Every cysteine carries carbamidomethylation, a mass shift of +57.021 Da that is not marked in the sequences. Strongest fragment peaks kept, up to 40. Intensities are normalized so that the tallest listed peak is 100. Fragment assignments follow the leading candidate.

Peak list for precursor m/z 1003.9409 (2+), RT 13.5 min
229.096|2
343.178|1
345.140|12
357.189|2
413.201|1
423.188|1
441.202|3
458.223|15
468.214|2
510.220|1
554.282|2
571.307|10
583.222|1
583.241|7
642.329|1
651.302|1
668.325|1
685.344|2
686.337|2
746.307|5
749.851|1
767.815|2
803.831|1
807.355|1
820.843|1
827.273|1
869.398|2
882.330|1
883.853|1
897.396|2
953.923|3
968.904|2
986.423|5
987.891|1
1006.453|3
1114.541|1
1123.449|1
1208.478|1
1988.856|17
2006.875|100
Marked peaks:
  345.140 b_3
  441.202 b_4-NH3
  458.223 b_4
  468.214 y_4
  554.282 b_5-NH3
  571.307 b_5
  583.241 y_5
  668.325 b_6-NH3
  685.344 b_6
  746.307 y_6
  869.398 b_8-NH3
  1208.478 y_10
  2006.875 precursor
Matches:
- TNEIINNSNNFYDSM[+15.9949]SK - very strong, 99%
Modifications: oxidation on M15
Molecular formula: C83H127N23O33S
Calculated mass: 2005.8687 Da
Precursor error: -0.7 ppm
Backbone bonds with an ion: 8 of 16
Order not shown by the fragments: T1-E3, S8-F11, S14-K17

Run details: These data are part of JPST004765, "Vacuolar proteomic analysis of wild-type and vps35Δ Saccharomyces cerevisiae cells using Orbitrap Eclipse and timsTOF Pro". The sample originates from Saccharomyces cerevisiae. Digest: trypsin.